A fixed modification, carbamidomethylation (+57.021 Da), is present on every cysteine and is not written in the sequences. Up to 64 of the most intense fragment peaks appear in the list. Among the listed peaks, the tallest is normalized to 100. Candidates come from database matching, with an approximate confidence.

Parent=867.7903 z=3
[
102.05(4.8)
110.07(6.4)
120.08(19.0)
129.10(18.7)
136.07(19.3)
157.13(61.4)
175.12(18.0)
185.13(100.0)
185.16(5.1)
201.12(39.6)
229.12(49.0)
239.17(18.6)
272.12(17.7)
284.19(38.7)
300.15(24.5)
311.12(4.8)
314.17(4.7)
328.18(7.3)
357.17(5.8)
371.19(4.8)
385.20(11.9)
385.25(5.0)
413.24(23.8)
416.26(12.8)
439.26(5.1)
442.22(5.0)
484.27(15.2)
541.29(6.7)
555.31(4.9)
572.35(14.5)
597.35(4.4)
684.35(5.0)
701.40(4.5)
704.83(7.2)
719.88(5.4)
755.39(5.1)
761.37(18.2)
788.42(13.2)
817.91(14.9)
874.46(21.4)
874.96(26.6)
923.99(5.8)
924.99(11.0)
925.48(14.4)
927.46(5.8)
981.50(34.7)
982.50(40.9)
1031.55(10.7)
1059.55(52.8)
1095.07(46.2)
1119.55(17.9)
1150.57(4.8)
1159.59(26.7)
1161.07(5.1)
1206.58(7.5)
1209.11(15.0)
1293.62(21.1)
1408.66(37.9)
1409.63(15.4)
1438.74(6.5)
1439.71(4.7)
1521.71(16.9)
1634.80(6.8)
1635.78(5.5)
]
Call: ALVEAGVDVLLIDSSHGHSEGVLQR
Conf.: 0.99
Elemental formula: C112H185N33O38
Cleavages seen: 21 of 24
Protein: Inosine-5'-monophosphate dehydrogenase (guaB, Q9KTW3)
Residues: 238-262
Measured neutral mass: 2600.349 Da
Residues the ladder does not order: A1-L2, G21-V22, L23-Q24
Fragment assignments:
m/z 102.05: imm(E)
m/z 110.07: imm(H)
m/z 157.13: a2
m/z 175.12: y1
m/z 185.13: b2
m/z 201.12: internal VE-CO
m/z 229.12: internal VE
m/z 272.12: internal GVD
m/z 284.19: b3
m/z 300.15: internal VEA
m/z 314.17: internal VDV
m/z 328.18: internal DVL
m/z 357.17: internal VEAG
m/z 371.19: internal GVDV
m/z 413.24: b4
m/z 416.26: y3
m/z 484.27: b5
m/z 541.29: b6
m/z 555.31: y5-NH3
m/z 572.35: y5
m/z 684.35: y6-NH3
m/z 701.40: y6
m/z 704.83: y13++
m/z 755.39: b8
m/z 761.37: y14++
m/z 788.42: y7
m/z 817.91: y15++
m/z 874.46: y16++
m/z 874.96: y16++ isotope
m/z 923.99: y17++
m/z 925.48: y8
m/z 981.50: y18++
m/z 982.50: y9
m/z 1059.55: y20++
m/z 1095.07: y21++
m/z 1119.55: y10
m/z 1150.57: y22-H2O++
m/z 1159.59: y22++
m/z 1206.58: y11
m/z 1209.11: y23++
m/z 1293.62: y12
m/z 1408.66: y13
m/z 1521.71: y14
m/z 1634.80: y15

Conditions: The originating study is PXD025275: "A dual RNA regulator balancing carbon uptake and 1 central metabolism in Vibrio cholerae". Source species: Vibrio cholerae O1 biovar El Tor str. N16961. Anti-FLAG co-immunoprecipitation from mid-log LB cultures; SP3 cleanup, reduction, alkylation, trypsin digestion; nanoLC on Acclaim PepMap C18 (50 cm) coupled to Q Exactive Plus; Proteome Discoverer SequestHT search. Sample conditions: material: cell lysate immunoprecipitate; genotype: wild type with empty vector control; treatment: anti-FLAG pull-down; medium: LB; time: mid-log phase. Peptides were generated by digestion with trypsin. Fragmentation by HCD; spectra measured on Q Exactive Plus.